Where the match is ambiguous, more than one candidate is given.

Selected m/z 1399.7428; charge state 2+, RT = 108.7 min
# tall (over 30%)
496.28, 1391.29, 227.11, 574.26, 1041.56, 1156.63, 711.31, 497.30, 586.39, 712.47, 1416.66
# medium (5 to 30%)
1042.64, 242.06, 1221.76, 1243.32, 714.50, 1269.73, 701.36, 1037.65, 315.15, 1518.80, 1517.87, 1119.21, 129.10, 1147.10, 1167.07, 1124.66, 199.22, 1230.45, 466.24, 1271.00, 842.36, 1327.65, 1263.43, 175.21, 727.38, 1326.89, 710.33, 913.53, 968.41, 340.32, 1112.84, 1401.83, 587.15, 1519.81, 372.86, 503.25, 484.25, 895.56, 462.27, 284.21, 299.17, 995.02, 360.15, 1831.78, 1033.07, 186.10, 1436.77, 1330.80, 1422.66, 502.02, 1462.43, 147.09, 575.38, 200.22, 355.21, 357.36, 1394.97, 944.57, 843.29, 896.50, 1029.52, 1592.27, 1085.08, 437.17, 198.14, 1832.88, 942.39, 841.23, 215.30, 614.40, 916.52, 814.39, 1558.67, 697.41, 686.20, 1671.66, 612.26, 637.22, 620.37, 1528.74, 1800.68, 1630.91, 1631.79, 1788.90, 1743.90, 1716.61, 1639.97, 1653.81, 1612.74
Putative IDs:
1. LLLQGEADQSLLTFIDKAMHGELQK | secure, 99%
Formula: C124H204N32O39S
Calculated mass: 2797.4684 Da
Error: +0.9 ppm
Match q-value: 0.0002
From protein: DNA-dependent protein kinase catalytic subunit (PRKDC, P78527)
Taxon: Homo sapiens
Observed mass: 2797.471 Da
Annotation: y1-18 = 129.10; y1 = 147.09; a2 = 199.22; b2 = 227.11; b3 = 340.32; y5 = 574.26; y5 isotope = 575.38; a7 = 697.41; y6 = 711.31; y7 = 842.36; y8 = 913.53; b9 = 968.41; y18^2+ = 1037.65; y9 = 1041.56; y9 isotope = 1042.64; y10 = 1156.63; y11 = 1269.73; y12 = 1416.66; y13 = 1517.87; y13 isotope = 1518.80; y14-18 = 1612.74; y14 = 1630.91; y14 isotope = 1631.79; y15 = 1743.90

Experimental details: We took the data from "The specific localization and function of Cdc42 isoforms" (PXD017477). The sample under study is from Homo sapiens. The study asks whether the two splice isoforms of CDC42, the ubiquitous (CDC42u) and the brain isoform (CDC42b), bind different partners. GFP-tagged constitutively active forms of each isoform, and a GFP-only control, were expressed in HEK cells and pulled down with GFP-Trap beads. Co-precipitated proteins were identified by LC-MS/MS with 4 replicates per condition. Recorded for this sample: strain: HEK; material: cell lysate; extract: GFP-Trap immunoprecipitation, on-bead trypsin/LysC digest; time: 2 days after transfection. Proteins were digested with trypsin. Acquired on Orbitrap Fusion with HCD. Fragment m/z values are accurate only to about 0.5.